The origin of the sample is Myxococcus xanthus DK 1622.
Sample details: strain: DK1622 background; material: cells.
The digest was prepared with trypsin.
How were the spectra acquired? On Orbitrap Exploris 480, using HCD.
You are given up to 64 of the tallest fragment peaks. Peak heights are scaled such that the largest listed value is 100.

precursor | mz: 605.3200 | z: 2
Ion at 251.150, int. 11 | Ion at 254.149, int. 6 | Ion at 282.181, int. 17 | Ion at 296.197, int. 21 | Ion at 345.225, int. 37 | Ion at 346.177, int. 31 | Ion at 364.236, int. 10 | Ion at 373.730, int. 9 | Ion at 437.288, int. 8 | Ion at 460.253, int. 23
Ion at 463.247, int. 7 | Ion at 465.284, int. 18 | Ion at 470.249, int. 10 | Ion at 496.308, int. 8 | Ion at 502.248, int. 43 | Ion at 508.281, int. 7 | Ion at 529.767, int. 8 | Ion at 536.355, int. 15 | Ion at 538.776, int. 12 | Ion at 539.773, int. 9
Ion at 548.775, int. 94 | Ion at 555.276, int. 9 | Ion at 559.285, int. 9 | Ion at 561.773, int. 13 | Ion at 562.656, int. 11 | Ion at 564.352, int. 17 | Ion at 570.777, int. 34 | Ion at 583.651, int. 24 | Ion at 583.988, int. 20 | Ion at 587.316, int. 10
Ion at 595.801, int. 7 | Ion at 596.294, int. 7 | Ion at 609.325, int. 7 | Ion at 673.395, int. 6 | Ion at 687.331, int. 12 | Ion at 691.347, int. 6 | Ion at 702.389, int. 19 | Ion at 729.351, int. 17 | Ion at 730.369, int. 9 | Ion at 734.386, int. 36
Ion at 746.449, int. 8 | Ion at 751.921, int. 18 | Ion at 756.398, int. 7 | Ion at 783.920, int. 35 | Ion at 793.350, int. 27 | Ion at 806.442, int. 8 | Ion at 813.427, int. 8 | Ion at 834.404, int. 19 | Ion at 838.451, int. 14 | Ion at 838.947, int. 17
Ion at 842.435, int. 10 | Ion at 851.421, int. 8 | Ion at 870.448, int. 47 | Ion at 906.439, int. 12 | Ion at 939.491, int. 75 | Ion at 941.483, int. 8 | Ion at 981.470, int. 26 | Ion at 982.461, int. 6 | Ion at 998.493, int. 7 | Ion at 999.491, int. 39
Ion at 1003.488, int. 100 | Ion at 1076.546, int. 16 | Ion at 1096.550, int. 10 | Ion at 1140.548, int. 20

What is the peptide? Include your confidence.
LPEGGFTYLGR 90%

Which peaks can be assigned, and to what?
345.225 → y3
539.773 → y10-H2O++
548.775 → y10++
756.398 → y6
813.427 → y7
870.448 → y8
981.470 → y9-H2O
982.461 → y9-NH3
999.491 → y9
1096.550 → y10

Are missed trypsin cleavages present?
No missed cleavages.